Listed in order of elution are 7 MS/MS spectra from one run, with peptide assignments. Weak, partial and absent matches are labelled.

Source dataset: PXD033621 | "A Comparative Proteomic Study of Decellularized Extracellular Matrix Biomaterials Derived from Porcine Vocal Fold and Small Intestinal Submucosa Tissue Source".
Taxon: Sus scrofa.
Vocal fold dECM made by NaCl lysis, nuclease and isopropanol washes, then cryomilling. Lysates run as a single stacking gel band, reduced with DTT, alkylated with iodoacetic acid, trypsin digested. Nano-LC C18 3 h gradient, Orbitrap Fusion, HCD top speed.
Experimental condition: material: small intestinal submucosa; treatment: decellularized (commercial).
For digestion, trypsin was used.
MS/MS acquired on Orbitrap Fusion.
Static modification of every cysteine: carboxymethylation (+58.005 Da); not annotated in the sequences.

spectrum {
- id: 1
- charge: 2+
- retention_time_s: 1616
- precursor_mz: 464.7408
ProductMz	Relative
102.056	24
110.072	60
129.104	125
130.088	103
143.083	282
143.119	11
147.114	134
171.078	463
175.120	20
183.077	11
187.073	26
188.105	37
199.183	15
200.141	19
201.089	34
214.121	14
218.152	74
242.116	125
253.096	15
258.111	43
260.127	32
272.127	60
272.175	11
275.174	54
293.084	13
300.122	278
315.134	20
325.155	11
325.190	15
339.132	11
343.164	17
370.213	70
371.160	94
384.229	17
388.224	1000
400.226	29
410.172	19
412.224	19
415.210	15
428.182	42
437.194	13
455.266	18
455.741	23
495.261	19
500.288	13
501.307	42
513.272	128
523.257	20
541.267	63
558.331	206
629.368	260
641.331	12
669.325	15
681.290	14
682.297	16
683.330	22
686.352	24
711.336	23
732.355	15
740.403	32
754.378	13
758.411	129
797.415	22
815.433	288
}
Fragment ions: 147.114 is y1 | 558.331 is y6 | 629.368 is y7 | 815.433 is y9 | 300.122 is b3 | 371.160 is b4 | 129.104 is y1-H2O | 130.088 is y1-NH3 | 201.089 is a2 | 272.127 is a3 | 343.164 is a4 | 455.741 is parent-H2O²⁺ | 214.121 is int AAA | 258.111 is int DAA
Top candidate: (ac)-ADAAASPVGK
Certainty: 0.40
Could also be: other (0.60)

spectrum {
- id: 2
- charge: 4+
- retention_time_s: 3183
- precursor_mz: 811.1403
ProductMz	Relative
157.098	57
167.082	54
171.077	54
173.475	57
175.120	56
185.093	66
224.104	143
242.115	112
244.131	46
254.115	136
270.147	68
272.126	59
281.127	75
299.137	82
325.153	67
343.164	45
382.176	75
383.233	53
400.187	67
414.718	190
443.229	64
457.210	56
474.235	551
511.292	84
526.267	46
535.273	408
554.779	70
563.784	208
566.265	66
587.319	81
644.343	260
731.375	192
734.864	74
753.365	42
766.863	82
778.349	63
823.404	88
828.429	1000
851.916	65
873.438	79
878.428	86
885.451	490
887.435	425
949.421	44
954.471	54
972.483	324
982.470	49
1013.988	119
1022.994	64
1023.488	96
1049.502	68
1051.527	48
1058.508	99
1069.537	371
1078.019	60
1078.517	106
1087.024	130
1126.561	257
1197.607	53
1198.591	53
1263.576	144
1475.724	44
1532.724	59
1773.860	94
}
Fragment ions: none made
Top candidate: unassigned

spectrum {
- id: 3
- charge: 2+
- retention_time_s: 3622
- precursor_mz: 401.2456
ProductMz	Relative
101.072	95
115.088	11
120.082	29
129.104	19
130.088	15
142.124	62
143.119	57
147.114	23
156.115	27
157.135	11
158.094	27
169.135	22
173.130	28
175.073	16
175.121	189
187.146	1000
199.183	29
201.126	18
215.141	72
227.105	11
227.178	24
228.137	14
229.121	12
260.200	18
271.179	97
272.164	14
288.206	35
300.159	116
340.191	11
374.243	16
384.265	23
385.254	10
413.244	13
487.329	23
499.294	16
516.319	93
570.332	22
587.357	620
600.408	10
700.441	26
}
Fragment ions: 175.121 is y1 | 288.206 is y2 | 516.319 is y4 | 587.357 is y5 | 700.441 is y6 | 215.141 is b2 | 158.094 is y1-NH3 | 271.179 is y2-NH3 | 384.265 is y3-NH3 | 499.294 is y4-NH3 | 570.332 is y5-NH3 | 187.146 is a2 | 199.183 is int II-CO | 201.126 is int DI-CO | 227.178 is int II | 229.121 is int DI | 300.159 is int IAD | 413.244 is int IADI
Top candidate: TIADIIR
Certainty: 0.85
Could also be: other (0.15)

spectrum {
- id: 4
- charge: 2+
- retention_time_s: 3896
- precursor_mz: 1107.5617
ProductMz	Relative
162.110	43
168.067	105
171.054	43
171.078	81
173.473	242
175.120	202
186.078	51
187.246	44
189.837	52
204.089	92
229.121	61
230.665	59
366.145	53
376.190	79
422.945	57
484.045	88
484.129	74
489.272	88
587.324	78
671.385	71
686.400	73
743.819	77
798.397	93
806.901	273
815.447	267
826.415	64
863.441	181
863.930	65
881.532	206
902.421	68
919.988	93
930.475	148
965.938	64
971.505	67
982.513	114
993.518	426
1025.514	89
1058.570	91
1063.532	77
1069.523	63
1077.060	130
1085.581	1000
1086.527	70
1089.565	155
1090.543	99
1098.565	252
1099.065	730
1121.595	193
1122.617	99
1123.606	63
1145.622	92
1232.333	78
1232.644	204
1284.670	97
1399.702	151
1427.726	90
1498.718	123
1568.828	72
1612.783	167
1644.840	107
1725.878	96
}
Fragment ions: none made
Top candidate: unassigned

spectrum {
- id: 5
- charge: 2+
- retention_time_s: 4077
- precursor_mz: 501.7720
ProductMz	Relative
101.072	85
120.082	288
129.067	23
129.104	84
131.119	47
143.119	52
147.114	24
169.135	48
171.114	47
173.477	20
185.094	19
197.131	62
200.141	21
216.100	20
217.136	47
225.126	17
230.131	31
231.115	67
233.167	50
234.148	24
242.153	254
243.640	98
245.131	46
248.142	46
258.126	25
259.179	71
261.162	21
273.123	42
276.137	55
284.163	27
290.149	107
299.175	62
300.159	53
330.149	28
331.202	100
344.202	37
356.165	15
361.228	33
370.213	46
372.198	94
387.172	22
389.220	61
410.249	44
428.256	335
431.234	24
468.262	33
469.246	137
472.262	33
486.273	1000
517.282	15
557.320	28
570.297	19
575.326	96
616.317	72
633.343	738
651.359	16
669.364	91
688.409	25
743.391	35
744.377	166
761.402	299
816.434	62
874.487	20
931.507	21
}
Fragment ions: none made
Top candidate: unknown

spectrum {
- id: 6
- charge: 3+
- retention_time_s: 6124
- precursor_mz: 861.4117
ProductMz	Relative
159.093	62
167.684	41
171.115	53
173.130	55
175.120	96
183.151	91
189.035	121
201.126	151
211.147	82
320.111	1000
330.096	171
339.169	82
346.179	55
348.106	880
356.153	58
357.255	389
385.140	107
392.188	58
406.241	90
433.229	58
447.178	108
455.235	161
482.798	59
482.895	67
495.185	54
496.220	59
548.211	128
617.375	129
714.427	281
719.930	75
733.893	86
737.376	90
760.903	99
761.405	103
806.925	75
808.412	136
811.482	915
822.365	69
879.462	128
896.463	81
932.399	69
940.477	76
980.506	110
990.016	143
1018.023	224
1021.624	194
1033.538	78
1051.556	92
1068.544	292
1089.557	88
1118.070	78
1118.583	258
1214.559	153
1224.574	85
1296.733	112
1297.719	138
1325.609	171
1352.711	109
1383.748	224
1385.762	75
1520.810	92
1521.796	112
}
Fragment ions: none made
Top candidate: no reliable match

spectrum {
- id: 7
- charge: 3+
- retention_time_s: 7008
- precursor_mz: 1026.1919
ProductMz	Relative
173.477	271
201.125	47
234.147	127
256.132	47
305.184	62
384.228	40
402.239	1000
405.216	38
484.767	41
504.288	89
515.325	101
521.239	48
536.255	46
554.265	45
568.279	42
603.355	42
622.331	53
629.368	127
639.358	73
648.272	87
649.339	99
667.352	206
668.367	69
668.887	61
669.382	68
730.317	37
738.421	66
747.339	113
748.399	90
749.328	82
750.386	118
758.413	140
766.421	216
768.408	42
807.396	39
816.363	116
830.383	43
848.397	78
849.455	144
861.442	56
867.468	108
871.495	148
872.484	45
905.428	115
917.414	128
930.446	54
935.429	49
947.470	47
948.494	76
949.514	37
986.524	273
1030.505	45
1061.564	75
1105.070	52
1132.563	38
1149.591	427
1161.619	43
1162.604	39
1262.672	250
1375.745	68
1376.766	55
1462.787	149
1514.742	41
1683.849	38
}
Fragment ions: none made
Top candidate: none found